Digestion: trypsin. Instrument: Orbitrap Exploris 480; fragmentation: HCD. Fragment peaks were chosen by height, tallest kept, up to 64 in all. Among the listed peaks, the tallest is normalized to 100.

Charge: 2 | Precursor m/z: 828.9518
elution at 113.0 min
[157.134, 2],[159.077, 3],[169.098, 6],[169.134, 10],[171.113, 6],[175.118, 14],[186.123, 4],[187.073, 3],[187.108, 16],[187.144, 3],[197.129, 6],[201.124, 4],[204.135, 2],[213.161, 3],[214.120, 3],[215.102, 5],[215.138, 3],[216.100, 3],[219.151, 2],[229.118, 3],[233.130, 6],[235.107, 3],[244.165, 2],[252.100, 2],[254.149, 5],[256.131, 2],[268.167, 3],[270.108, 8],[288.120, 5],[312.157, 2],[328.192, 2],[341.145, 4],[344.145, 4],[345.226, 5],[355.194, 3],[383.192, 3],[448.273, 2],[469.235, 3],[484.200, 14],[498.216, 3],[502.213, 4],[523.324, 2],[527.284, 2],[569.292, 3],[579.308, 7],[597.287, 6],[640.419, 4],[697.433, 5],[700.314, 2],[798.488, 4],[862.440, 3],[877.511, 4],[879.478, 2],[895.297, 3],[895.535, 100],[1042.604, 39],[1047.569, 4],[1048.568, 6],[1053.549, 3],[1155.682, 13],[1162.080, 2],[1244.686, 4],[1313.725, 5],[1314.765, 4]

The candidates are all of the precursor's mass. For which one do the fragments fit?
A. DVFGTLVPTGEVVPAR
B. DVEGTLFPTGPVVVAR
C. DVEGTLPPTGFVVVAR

It's B: DVEGTLFPTGPVVVAR. Matching the b and y ions to the spectrum gives 2 for A, 12 for B and 7 for C.

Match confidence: confident
Ions assigned:
y1	175.12
y3	345.23
y6	640.42
y7	697.43
y8	798.49
y9	895.54
y9^2	448.27
y10	1042.60
y11	1155.68
b2	215.10
b3	344.15
b5	502.21
y3-17	328.19
y9-18	877.51
b5-18	484.20
b6-18	597.29
a2	187.11
GT internal	159.08
PV-28 internal	169.13
VA internal	171.11
EG internal	187.07
TL-28 internal	187.14
PV internal	197.13
VE-28 internal	201.12
TL internal	215.14
VE internal	229.12
GPV internal	254.15
PTG internal	256.13
EGT-18 internal	270.11
EGT internal	288.12
TGPV internal	355.19